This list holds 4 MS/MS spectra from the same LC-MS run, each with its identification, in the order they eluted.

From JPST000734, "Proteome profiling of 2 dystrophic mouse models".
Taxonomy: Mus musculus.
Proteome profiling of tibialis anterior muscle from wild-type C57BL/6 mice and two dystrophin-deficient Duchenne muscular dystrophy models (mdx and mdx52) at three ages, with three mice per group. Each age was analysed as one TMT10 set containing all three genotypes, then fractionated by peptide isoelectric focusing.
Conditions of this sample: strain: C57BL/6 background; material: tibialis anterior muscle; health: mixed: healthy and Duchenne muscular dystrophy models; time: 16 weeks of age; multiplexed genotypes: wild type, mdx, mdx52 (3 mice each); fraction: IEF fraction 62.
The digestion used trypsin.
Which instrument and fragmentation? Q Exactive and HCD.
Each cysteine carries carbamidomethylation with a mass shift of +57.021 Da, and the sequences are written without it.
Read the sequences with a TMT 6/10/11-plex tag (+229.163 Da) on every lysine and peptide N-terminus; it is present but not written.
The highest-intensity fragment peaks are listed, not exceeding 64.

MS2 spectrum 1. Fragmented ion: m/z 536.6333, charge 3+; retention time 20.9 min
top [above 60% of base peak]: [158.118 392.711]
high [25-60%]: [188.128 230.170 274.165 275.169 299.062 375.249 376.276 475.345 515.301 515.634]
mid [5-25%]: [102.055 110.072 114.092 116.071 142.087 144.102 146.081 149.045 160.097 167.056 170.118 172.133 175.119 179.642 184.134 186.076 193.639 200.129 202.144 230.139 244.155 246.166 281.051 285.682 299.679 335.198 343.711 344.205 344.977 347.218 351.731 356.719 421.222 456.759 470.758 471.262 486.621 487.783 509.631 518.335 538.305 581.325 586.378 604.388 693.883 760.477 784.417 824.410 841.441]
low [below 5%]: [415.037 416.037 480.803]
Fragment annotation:
102.055 Imm-E
193.639 b(1)++
230.170 whole tag
376.276 y(1)+
475.345 y(2)+
515.301 b(2)-H2O+
586.378 y(3)-H2O+
604.388 y(3)+
760.477 y(5)+
784.417 b(5)-CH4SO+
841.441 b(6)-CH4SO+
Candidates, best first:
1) RM(ox)EADGVEVK	99%
Share of listed intensity explained: 21% | Bonds covered: 5 of 9 | Species: Mus musculus | Order taken from the database: M2-D5, G6-V7

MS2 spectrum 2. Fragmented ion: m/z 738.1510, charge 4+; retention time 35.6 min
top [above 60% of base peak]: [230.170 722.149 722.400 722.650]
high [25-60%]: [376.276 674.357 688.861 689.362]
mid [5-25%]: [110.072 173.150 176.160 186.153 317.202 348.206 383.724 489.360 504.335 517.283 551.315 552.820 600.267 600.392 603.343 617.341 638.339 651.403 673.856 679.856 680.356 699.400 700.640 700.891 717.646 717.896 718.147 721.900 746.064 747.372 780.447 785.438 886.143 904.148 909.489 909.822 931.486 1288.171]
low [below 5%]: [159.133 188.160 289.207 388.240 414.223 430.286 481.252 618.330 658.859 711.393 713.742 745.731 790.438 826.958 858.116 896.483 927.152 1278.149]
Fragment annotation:
230.170 whole tag
289.207 a(1)+
317.202 b(1)+
376.276 y(1)+
388.240 b(2)+
504.335 y(2)+
517.283 b(3)+
552.820 b(6)++
617.341 b(7)++
618.330 b(4)+
651.403 y(3)+
699.400 y(7)++
722.149 precursor-CH4SO++++
722.400 precursor-CH4SO++++ M+1
722.650 precursor-CH4SO++++ M+2
747.372 b(5)+
780.447 y(4)+
785.438 y(9)++
909.489 y(5)+
Candidates, best first:
1) SAETEKEM(ox)ATMKEEFQK	98%
Share of listed intensity explained: 53% | Bonds covered: 14 of 16 | Order taken from the database: A9-T10, M11-K12

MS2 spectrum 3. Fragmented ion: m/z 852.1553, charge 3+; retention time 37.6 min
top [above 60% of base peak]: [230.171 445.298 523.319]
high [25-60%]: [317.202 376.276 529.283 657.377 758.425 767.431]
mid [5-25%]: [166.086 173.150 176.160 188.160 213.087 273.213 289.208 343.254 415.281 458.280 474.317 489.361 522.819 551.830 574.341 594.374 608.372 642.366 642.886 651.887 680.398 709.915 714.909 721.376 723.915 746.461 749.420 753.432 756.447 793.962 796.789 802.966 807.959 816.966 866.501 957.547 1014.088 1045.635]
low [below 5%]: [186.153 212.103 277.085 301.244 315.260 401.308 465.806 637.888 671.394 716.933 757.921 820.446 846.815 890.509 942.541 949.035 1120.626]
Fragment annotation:
230.171 whole tag
289.208 a(1)+
317.202 b(1)+
376.276 y(1)+
489.361 y(2)+
529.283 b(3)+
608.372 y(6)-NH3++
642.366 b(4)+
746.461 y(4)+
Candidates, best first:
1) SPDLPNAAQAQKEEQLK	90%
Share of listed intensity explained: 26% | Bonds covered: 6 of 16 | Species: Mus musculus | Order taken from the database: P2-D3, P5-E13, E14-Q15

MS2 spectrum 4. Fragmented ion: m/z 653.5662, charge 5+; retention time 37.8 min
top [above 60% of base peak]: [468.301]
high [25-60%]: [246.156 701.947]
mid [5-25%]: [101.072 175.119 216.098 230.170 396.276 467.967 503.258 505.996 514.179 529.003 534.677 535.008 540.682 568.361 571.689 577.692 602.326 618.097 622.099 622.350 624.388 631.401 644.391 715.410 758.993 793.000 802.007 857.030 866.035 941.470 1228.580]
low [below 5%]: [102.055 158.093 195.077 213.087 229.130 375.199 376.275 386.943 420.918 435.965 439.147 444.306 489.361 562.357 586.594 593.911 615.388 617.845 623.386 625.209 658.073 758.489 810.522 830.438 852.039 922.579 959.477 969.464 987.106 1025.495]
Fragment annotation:
101.072 Imm-Q
102.055 Imm-E
158.093 y(1)-NH3+
175.119 y(1)+
216.098 int(SQ)
229.130 y(2)-NH3+
230.170 whole tag
246.156 y(2)+
375.199 y(3)+
396.276 b(4)+++
468.301 b(6)+++
503.258 y(4)+
505.996 b(7)+++
535.008 b(8)+++
577.692 b(9)+++
593.911 b(4)++
602.326 y(5)+
615.388 b(10)+++
658.073 b(11)+++
701.947 b(6)++
715.410 y(6)+
758.489 b(7)++
758.993 b(7)++ M+1
793.000 b(8)-H2O++
802.007 b(8)++
830.438 y(7)+
857.030 b(9)-H2O++
866.035 b(9)++
922.579 b(10)++
941.470 y(8)-H2O+
959.477 y(8)+
1228.580 y(11)-CH4SO+
Candidates, best first:
1) KKLETDISQIQGEM(ox)EDIVQEAR	90%
Share of listed intensity explained: 69% | Bonds covered: 15 of 21 | Order taken from the database: K1-E4, T5-D6, G12-M14